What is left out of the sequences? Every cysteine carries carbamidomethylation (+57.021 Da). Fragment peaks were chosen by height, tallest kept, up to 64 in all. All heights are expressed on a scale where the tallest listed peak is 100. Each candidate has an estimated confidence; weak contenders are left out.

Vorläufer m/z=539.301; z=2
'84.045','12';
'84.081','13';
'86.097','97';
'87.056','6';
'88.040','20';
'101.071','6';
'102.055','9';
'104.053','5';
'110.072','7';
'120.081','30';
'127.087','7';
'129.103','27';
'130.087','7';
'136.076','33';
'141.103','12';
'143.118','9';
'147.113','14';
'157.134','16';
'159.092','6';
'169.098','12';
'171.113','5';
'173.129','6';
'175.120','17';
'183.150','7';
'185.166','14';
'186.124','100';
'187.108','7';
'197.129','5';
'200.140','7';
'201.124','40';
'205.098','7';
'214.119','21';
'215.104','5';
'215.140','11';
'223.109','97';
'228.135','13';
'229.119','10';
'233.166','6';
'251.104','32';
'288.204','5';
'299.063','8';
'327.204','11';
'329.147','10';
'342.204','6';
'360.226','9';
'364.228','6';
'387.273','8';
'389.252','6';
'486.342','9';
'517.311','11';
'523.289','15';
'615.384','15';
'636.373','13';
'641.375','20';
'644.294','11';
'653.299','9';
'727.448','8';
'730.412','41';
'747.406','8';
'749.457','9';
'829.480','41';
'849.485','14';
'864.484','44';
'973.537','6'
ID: NVDLLYNVK, probability 0.99
Chemical formula: C49H80N12O15 | Matched intensity: 40% | Backbone bonds with an ion: 6 of 8 | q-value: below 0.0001 | Residues whose order the peaks leave open: N1-V2, N7-V8
Ions assigned: y1 at 147.113, y3 at 360.226, y4 at 523.289, y5 at 636.373, y6 at 749.457, y7 at 864.484, b2 at 214.119, b3 at 329.147, y1-18 at 129.103, y1-17 at 130.087, a1 at 87.056, a2 at 186.124, internal DLL at 342.204, K-17 immonium at 84.081, L/I immonium at 86.097, D immonium at 88.040, Y immonium at 136.076

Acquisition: Experimental condition: organism: mouse cecal microbiota; treatment: 100% U-13C glucose labelling; medium: deoxygenated M9 medium with 0.3 g/L sodium thioglycolate; setting: anaerobic incubation. The digesting enzyme was trypsin. MS/MS on Orbitrap Fusion Lumos, fragmentation by HCD.